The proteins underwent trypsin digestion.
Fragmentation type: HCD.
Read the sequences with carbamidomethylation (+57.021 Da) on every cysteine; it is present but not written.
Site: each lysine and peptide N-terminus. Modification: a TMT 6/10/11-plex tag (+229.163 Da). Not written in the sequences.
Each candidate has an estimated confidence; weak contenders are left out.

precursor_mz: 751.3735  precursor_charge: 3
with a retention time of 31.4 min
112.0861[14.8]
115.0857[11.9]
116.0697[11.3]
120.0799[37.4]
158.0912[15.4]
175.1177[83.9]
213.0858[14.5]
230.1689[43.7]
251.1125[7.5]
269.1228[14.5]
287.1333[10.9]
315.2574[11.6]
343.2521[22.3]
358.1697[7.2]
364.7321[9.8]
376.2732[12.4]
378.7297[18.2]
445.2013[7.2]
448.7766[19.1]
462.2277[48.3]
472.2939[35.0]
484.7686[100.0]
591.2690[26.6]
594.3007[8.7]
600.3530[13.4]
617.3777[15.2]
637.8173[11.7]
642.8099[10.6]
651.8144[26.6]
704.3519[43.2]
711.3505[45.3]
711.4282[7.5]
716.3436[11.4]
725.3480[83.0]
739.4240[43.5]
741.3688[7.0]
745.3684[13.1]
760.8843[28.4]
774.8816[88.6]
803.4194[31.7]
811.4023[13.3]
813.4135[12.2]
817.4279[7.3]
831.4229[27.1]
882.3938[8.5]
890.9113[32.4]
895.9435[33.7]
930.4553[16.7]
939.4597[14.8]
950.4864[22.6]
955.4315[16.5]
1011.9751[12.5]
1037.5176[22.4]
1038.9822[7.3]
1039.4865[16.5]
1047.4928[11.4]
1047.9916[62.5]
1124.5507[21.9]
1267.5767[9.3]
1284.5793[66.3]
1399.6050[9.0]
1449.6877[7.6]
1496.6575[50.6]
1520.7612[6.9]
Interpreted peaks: 175.1177: y1, 462.2277: y4, 591.2690: y5, 704.3519: y6, 803.4194: y7, 950.4864: y8, 1037.5176: y9, 1124.5507: y10, 1284.5793: y11, 1399.6050: y12, 1496.6575: y13, 890.9113: y15^2, 955.4315: y16^2, 343.2521: b1, 472.2939: b2, 600.3530: b3, 378.7297: b4^2, 484.7686: b6^2, 651.8144: b9^2, 1449.6877: b10, 725.3480: b10^2, 774.8816: b11^2, 831.4229: b12^2, 895.9435: b13^2, 939.4597: b14^2, 158.0912: y1-NH3, 287.1333: y2-NH3, 358.1697: y3-NH3, 445.2013: y4-NH3, 882.3938: y15-NH3^2, 739.4240: b4-NH3, 642.8099: b9-H2O^2, 716.3436: b10-H2O^2, 930.4553: b14-H2O^2, 315.2574: a1, 745.3684: parent-H2O^3, 213.0858: internal PD, 112.0861: immonium R-NH3, 120.0799: immonium F, 230.1689: intact tag
Match: IEQRPDCSSFVIESAER, probability 99%
Elemental formula: C92[13C]4H155N26[15N]O33S
Precursor error: -5.3 ppm
Bond coverage: 15 of 16
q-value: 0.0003